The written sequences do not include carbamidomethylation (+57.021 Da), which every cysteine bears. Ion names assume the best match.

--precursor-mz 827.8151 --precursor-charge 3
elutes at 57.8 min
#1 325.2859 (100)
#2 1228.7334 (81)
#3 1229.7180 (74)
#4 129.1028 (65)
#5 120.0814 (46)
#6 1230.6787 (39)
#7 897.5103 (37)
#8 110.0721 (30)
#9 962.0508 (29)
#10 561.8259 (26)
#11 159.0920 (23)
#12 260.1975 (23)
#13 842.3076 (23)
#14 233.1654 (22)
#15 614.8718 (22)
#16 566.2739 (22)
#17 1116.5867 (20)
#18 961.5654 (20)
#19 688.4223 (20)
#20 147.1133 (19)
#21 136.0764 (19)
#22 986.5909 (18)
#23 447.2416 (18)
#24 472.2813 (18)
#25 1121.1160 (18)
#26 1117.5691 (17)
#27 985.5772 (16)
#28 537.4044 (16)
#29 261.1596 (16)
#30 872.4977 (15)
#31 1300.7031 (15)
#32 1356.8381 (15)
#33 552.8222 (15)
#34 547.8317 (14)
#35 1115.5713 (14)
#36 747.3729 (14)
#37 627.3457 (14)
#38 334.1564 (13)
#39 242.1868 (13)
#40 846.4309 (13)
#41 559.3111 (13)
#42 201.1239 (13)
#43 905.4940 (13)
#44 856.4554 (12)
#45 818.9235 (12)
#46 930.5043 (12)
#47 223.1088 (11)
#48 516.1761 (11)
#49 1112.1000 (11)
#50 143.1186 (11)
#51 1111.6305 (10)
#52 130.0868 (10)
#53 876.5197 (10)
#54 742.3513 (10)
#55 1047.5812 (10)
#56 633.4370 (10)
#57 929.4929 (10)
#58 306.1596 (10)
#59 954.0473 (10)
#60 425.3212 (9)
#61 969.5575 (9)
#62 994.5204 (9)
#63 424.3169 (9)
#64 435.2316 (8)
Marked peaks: y11 = 1228.7334; y1-H2O = 129.1028; Imm-F = 120.0814; y16++ = 897.5103; Imm-H = 110.0721; b9++ = 561.8259; Imm-W = 159.0920; y2 = 260.1975; y11++ = 614.8718; internal-PLSHM = 566.2739; b5 = 688.4223; y1 = 147.1133; internal-IFW = 447.2416; b8 = 985.5772; b9-H2O++ = 552.8222; b10++ = 627.3457; b2 = 242.1868; y19-NH3++ = 1112.1000; b19++ = 1111.6305; y1-NH3 = 130.0868; y7 = 876.5197; y5 = 633.4370; y17++ = 954.0473
Match: KIFWIPLSHMPAALQDFLLLK
Confidence: 0.99
Calculated monoisotopic mass: 2480.4018 Da
Matched intensity: 42%
Backbone bonds with an ion: 10 of 20
Taxon: Homo sapiens
Neutral mass: 2480.423 Da
Order taken from the database: K1-I2, F3-W4, P6-S8, P11-L14, Q15-D16, F17-L19

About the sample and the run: The sample derives from Homo sapiens. Peptides were fragmented with HCD.